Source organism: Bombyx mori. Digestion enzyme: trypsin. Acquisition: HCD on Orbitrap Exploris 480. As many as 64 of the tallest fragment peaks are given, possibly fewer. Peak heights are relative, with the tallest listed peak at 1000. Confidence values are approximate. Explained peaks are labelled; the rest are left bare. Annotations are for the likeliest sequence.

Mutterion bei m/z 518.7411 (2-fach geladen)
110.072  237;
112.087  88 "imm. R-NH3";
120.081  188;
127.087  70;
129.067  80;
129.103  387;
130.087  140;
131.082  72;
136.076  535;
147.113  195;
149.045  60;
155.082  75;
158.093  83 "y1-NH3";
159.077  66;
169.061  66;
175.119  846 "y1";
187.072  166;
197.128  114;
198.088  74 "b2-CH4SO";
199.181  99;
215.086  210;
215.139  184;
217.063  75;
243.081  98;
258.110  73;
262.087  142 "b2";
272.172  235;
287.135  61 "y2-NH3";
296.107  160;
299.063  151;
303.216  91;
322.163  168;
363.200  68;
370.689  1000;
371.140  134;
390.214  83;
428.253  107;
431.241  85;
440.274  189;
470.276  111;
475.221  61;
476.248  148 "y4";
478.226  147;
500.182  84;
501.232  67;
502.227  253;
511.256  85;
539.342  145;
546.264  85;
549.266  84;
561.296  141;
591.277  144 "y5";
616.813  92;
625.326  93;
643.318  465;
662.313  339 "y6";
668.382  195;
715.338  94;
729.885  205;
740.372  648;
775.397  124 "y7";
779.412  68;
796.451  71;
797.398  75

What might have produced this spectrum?
  M[+15.9949]NIADTAER: near certain

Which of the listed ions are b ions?
b2.

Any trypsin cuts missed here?
No.

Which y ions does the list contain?
y1, y4, y5, y6 and y7.